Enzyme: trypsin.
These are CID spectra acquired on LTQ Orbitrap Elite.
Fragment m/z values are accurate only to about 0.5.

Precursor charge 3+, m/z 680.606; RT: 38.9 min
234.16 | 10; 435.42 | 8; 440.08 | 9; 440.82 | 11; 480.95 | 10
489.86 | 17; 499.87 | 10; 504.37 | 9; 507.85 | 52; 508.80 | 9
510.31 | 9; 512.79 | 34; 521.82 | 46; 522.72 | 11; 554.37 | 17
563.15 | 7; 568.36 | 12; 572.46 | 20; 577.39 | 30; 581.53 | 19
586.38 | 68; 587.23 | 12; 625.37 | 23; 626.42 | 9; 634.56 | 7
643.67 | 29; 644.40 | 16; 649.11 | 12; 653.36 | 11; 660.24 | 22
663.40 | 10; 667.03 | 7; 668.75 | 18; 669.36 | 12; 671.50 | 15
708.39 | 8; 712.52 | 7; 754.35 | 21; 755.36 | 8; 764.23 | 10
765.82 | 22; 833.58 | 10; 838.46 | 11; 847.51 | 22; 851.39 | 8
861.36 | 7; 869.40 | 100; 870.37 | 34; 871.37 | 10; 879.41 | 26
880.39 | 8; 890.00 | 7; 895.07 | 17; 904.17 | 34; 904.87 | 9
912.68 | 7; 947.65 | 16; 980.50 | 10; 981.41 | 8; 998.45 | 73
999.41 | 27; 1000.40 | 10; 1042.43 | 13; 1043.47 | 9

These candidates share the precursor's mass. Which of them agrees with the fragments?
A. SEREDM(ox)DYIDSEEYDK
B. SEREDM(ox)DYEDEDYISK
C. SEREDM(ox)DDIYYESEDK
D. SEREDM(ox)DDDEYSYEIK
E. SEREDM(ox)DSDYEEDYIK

B; SEREDM(ox)DYEDEDYISK. Matched ions (b and y): 13 for A, 23 for B, 9 for C, 7 for D and 8 for E.

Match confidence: firm
Peak assignments:
234.16  y(2)
435.42  y(7)^2
499.87  y(8)^2
510.31  y(4)
512.79  b(8)-H2O^2
521.82  b(8)^2
577.39  b(9)-H2O^2
581.53  y(9)^2
586.38  b(9)^2
625.37  y(5)
626.42  y(5)+i
643.67  b(10)^2
708.39  b(11)^2
712.52  y(11)^2
754.35  y(6)
755.36  y(6)+i
764.23  b(6)
765.82  b(12)^2
838.46  b(13)-H2O^2
847.51  b(13)^2
861.36  b(7)-H2O
869.40  y(7)
870.37  y(7)+i
879.41  b(7)
880.39  b(7)+i
904.17  b(14)^2
912.68  y(14)^2
947.65  b(15)^2
998.45  y(8)
999.41  y(8)+i
1042.43  b(8)
1043.47  b(8)+i